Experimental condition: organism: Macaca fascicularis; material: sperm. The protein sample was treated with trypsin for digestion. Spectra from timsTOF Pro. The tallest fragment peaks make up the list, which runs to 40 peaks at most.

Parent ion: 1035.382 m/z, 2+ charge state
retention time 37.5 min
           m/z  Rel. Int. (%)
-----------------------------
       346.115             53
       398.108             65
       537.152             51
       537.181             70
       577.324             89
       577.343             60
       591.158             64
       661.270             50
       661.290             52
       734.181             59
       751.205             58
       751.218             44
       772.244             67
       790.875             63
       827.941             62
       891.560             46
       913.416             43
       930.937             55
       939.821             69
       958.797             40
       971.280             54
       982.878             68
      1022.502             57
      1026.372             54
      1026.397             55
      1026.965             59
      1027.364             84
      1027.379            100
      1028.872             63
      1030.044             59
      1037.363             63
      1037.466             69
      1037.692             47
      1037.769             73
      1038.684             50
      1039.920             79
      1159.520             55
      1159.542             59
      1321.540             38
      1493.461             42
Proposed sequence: C(cam)AN(-nh3)C(cam)FDC(cam)PGC(cam)MHTLSTR
How sure: very low, 30%
Also possible: none close
Observed mass: 2068.749 Da
Fragment ions: y5 = 577.324 | b6-17 = 734.181 | b6 = 751.218 | b16-17^2 = 939.821 | precursor-18^2 = 1026.397 | y10 = 1159.542 | b12 = 1493.461